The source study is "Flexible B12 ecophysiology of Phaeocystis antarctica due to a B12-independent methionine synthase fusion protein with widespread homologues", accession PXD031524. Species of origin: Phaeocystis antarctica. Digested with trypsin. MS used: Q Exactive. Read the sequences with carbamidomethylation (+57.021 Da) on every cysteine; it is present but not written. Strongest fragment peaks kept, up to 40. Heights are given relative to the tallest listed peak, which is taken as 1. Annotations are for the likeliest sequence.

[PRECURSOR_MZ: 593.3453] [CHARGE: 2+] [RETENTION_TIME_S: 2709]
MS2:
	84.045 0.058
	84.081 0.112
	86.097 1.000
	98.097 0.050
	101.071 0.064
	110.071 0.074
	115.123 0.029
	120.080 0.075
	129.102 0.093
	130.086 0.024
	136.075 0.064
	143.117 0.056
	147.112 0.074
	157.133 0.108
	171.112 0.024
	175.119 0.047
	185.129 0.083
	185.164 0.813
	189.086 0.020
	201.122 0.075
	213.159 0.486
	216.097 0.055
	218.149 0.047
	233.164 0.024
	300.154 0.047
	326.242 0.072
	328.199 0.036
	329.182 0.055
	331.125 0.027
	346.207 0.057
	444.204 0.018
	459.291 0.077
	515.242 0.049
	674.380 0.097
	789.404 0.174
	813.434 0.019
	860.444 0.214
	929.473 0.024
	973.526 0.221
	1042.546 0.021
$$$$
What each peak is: 84.045 [Imm-Q-NH3], 84.081 [Imm-K-NH3], 86.097 [Imm-L/I], 101.071 [Imm-Q], 129.102 [y(1)-H2O], 130.086 [y(1)-NH3], 147.112 [y(1)], 157.133 [internal-LA-CO], 185.129 [internal-LA], 185.164 [a(2)], 201.122 [y(2)-NH3], 213.159 [b(2)], 216.097 [internal-SQ], 218.149 [y(2)], 300.154 [internal-LAD], 326.242 [b(3)], 328.199 [y(3)-H2O], 329.182 [y(3)-NH3], 331.125 [internal-DSQ], 346.207 [y(3)], 444.204 [internal-DSQL], 459.291 [y(4)], 674.380 [y(6)], 789.404 [y(7)], 860.444 [y(8)], 973.526 [y(9)]
Suggested sequence: LVLADSQLQAK, high
Modifications: none | Bond coverage: 8 of 10 | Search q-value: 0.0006 | Source protein: Uncharacterized protein (PANT1444_LOCUS19374, A0A7S0NE89) | Residues: 49-59 | Taxon: Phaeocystis antarctica | Order not fixed by the main ion series: L1-V2, S6-Q7